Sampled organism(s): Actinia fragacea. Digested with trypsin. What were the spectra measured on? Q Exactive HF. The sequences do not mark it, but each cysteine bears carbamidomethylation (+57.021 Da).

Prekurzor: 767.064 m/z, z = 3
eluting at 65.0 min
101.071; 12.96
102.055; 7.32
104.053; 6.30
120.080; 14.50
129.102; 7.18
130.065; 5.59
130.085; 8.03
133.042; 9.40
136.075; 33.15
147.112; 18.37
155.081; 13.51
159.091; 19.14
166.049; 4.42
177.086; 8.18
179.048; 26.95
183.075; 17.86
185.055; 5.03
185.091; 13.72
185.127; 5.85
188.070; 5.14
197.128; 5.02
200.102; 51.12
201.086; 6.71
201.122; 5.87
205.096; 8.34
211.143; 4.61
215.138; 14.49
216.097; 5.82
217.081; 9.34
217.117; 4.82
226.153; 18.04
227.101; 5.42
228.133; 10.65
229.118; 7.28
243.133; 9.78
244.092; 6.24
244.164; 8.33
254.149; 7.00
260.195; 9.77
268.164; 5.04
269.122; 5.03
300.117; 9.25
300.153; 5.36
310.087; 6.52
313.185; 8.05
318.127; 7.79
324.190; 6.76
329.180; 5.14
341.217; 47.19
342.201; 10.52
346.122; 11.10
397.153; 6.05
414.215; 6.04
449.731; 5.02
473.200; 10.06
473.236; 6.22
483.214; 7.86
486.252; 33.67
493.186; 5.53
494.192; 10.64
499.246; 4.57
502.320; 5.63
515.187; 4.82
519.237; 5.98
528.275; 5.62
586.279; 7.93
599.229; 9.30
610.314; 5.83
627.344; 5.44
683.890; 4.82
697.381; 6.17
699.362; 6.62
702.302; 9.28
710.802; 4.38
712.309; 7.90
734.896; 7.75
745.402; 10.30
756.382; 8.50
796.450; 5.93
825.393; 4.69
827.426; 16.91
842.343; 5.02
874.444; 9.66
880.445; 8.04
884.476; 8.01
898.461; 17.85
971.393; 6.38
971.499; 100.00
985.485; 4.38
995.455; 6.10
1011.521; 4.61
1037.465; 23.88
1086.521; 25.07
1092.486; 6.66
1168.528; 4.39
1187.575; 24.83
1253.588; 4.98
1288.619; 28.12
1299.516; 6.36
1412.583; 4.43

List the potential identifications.
AQLSQVEAALTTDPENEELLK
Confidence: near certain

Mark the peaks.
| m/z | ion |
|---|---|
| 101.071 | imm Q |
| 102.055 | imm E |
| 129.102 | y1-H2O |
| 130.085 | y1-NH3 |
| 147.112 | y1 |
| 183.075 | b2-NH3 |
| 200.102 | b2 |
| 260.195 | y2 |
| 300.117 | TTD-H2O internal |
| 300.153 | VEA internal |
| 313.185 | b3 |
| 318.127 | TTD internal |
| 329.180 | QLS internal |
| 486.252 | y8++ |
| 502.320 | y4 |
| 528.275 | b5 |
| 599.229 | PENEE internal |
| 610.314 | b6-NH3 |
| 627.344 | b6 |
| 712.309 | PENEEL internal |
| 745.402 | y6 |
| 756.382 | b7 |
| 827.426 | b8 |
| 874.444 | y7 |
| 880.445 | b9-H2O |
| 898.461 | b9 |
| 971.499 | y8 |
| 985.485 | y18-NH3++ |
| 1086.521 | y9 |
| 1187.575 | y10 |
| 1288.619 | y11 |

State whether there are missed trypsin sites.
No missed cleavages.

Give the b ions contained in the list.
b2, b3, b5, b6, b7, b8 and b9.

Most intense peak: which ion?
The peak at m/z 971.499 comes from y8, that is, the last 8 residues (PENEELLK), charge 1+.

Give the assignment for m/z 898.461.
You are looking at b9 at m/z 898.461, which corresponds to the first 9 residues (AQLSQVEAA), charge 1+.